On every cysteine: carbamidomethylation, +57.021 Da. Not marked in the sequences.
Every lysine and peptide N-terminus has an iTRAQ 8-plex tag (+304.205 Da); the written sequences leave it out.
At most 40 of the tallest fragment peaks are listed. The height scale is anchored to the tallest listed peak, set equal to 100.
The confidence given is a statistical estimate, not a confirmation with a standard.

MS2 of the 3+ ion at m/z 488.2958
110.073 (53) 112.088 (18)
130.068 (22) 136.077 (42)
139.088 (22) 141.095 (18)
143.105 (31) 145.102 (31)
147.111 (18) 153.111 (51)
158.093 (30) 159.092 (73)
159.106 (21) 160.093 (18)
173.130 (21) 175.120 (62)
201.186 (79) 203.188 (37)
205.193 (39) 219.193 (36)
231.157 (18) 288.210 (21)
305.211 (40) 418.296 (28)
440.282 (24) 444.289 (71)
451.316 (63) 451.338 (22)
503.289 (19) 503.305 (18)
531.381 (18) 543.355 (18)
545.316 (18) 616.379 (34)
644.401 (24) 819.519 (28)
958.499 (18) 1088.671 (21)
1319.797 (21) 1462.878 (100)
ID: RVTWLQSIR, confident, 99%
PTMs: only the fixed ones; Calculated mass: 1461.8723 Da; Share of listed intensity explained: 34%; Backbone bonds with an ion: 5 of 8; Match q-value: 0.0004; Protein match: Synembryn (RIC8A, A0ABI7W4X4); Organism: Felis catus; Measured neutral mass: 1461.866 Da; Order not shown by the fragments: V2-W4, S7-I8
Explained peaks: 175.120 is y1+, 503.289 is y4+, 616.379 is y5+, 231.157 is b1++, 1088.671 is b6+, 158.093 is y1-NH3+, 543.355 is b2-NH3+, 644.401 is b3-NH3+, 1462.878 is precursor+, 112.088 is R-NH3 immonium, 159.092 is W immonium, 305.211 is tag ion

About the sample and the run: Taxonomy: Felis catus. Recorded for this sample: time: 7 days post-infection. Digested with trypsin. Instrument | TripleTOF 5600.